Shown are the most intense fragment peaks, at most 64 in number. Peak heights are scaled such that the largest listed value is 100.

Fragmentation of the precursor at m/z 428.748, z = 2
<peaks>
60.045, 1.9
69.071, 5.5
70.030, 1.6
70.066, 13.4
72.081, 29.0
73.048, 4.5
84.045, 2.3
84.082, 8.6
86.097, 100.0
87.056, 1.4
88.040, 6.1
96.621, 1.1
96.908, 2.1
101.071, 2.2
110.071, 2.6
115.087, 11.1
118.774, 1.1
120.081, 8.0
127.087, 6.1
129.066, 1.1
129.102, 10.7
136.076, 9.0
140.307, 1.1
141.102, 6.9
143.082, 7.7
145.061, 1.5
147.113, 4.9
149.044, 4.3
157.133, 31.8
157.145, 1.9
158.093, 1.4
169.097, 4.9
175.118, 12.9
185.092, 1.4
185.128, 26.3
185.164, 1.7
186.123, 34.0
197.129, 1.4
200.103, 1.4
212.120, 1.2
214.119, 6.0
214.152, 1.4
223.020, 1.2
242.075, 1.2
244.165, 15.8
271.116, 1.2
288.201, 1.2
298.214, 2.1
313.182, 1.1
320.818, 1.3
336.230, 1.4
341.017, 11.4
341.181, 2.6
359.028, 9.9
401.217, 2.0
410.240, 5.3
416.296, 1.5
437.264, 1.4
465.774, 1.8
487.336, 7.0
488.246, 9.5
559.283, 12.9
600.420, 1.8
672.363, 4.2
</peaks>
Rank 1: IAIASPER (99%)
Chemical formula: C37H65N11O12; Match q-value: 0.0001; Neutral mass: 855.481 Da; Residues the ladder does not order: I1-A2, P6-E7
What each peak is: 60.045: imm S; 70.066: imm P; 84.045: imm E-H2O; 86.097: imm L/I; 157.133: a2; 158.093: y1-NH3; 175.118: y1; 185.092: int(SP); 185.128: b2; 298.214: b3; 401.217: y3; 488.246: y4; 559.283: y5; 672.363: y6

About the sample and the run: Experimental condition: organism: cyanobacterial consortium (Candidatus Phormidium alkaliphilum with heterotrophic bacteria); material: cell pellet; treatment: 13C-bicarbonate (2% 13C); setting: stirred photobioreactor, 16:8 h light:dark. The protease used was trypsin. Instrument: Q Exactive (fragmentation by HCD).